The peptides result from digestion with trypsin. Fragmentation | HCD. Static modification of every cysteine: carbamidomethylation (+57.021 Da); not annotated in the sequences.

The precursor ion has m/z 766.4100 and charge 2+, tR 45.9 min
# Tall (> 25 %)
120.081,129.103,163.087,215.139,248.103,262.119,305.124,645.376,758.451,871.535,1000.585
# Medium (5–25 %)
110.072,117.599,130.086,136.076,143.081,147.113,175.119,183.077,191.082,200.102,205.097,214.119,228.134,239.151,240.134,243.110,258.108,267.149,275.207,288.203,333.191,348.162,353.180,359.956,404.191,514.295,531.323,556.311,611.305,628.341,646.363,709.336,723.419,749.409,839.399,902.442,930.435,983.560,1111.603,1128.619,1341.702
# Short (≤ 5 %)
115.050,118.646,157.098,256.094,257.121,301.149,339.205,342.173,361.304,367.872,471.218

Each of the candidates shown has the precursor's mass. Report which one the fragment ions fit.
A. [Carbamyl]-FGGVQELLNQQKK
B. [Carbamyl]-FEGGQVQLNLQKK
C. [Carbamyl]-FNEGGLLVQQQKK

Option A, [Carbamyl]-FGGVQELLNQQKK.

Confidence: fairly high
Peak labels:
120.081 → imm(F)
305.124 → b3
129.103 → y1-H2O
758.451 → y6
871.535 → y7
645.376 → y5
248.103 → b2
1000.585 → y8
163.087 → a1
147.113 → y1
1111.603 → y9-NH3
258.108 → internal QE
556.311 → y9-NH3(2+)
130.086 → y1-NH3
404.191 → b4
228.134 → internal VQ
191.082 → b1
214.119 → internal GGV
275.207 → y2
243.110 → internal NQ
628.341 → y5-NH3
983.560 → y8-NH3
514.295 → y4-NH3
531.323 → y4
157.098 → internal GV
115.050 → internal GG